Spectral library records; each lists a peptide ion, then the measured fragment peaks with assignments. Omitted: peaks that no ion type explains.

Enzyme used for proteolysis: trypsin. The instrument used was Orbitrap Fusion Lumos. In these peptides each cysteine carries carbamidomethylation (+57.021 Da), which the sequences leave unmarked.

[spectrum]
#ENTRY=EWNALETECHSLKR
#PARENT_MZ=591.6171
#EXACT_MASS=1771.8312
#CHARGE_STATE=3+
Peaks
102.055:49 [a1]
157.133:66 [int. AL-CO]
158.093:161 [y1-NH3]
159.091:58 [imm W]
175.119:452 [y1]
185.128:48 [int. AL]
186.087:120 [int. NA]
215.138:44 [int. LE-CO]
243.134:60 [int. LE]
288.134:246 [a2]
298.119:318 [b2-H2O]
299.171:85 [int. NAL]
303.214:69 [y2]
316.128:70 [b2]
320.697:41 [y5 2+]
338.183:36 [int. HSL]
412.161:514 [b3-H2O]
416.298:53 [y3]
430.169:34 [b3]
483.198:198 [b4-H2O]
503.329:239 [y4]
640.387:226 [y5]
800.417:457 [y6]
911.453:84 [y7-H2O]
929.460:324 [y7]
1012.496:100 [y8-H2O]
1030.507:1000 [y8]
1141.538:641 [y9-H2O]
1159.549:969 [y9]
1254.621:89 [y10-H2O]
1272.632:853 [y10]
1325.661:84 [y11-H2O]
1343.671:525 [y11]
1439.693:148 [y12-H2O]
1457.713:464 [y12]
Posterior probability: 99%

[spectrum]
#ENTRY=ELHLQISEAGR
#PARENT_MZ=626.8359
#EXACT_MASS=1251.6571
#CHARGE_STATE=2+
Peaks
110.071:371 [imm H]
175.119:182 [y1]
215.139:93 [a2]
223.155:115 [int. LH-CO]
251.150:216 [int. LH]
303.176:99 [y3]
362.181:327 [b3-H2O]
379.207:36 [int. HLQ]
380.192:578 [b3]
475.264:72 [b4-H2O]
493.277:103 [b4]
519.251:290 [y5]
603.323:103 [b5-H2O]
621.337:73 [b5]
632.335:409 [y6]
742.380:67 [y7-H2O]
743.370:129 [y7-NH3]
760.393:943 [y7]
873.476:1000 [y8]
1010.536:830 [y9]
1061.519:105 [b10-NH3]
1123.625:89 [y10]
Posterior probability: 99%

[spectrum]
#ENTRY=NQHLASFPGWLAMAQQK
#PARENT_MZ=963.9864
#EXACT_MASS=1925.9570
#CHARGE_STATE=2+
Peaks
110.071:500 [imm H]
129.102:80 [y1-H2O]
159.091:102 [imm W]
200.102:86 [int. AQ]
223.156:172 [int. HL-CO]
226.082:50 [b2-NH3]
243.108:77 [b2]
251.150:324 [int. HL]
257.160:107 [y2-H2O]
258.143:156 [y2-NH3]
275.172:95 [y2]
322.187:75 [int. HLA]
331.143:50 [int. MAQ]
341.160:167 [int. PGW]
362.155:428 [b3-H2O]
363.141:160 [b3-NH3]
380.167:1000 [b3]
385.217:149 [y3-H2O]
386.201:261 [y3-NH3]
402.177:47 [int. AMAQ]
403.231:66 [y3]
454.245:110 [int. PGWL]
457.239:73 [y4-NH3]
465.257:112 [a4]
474.266:270 [y4]
476.225:108 [b4-NH3]
493.251:444 [b4]
525.282:187 [int. PGWLA]
547.261:80 [b5-NH3]
564.288:250 [b5]
605.306:293 [y5]
633.312:135 [b6-H2O]
651.323:72 [b6]
656.321:107 [int. PGWLAM]
676.344:352 [y6]
727.356:137 [b13 2+]
780.375:266 [b7-H2O]
789.430:146 [y7]
798.388:127 [b7]
952.460:47 [b9]
1032.517:83 [y9]
1112.560:70 [y10-NH3]
1129.579:740 [y10]
1276.647:154 [y11]
1363.683:92 [y12]
1434.712:241 [y13]
1547.784:54 [y14]
Posterior probability: 99%

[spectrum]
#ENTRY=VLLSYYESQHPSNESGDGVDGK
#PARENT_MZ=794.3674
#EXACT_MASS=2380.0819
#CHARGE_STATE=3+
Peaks
110.071:95 [imm H]
129.102:253 [y1-H2O]
136.076:365 [imm Y]
147.112:190 [y1]
173.127:109 [int. LS-CO]
185.165:930 [a2]
201.123:81 [int. LS]
204.134:438 [y2]
213.159:833 [b2]
293.114:107 [int. YE]
319.160:278 [y3]
475.252:241 [y5]
543.208:70 [int. SYYE]
647.292:91 [y7]
716.323:86 [y8-H2O]
734.334:112 [y8]
821.856:123 [y16 2+]
1028.437:127 [y19 2+]
1064.441:109 [y11]
1143.474:83 [y12-H2O]
1161.495:1000 [y12]
1298.547:73 [y13]
Posterior probability: 99%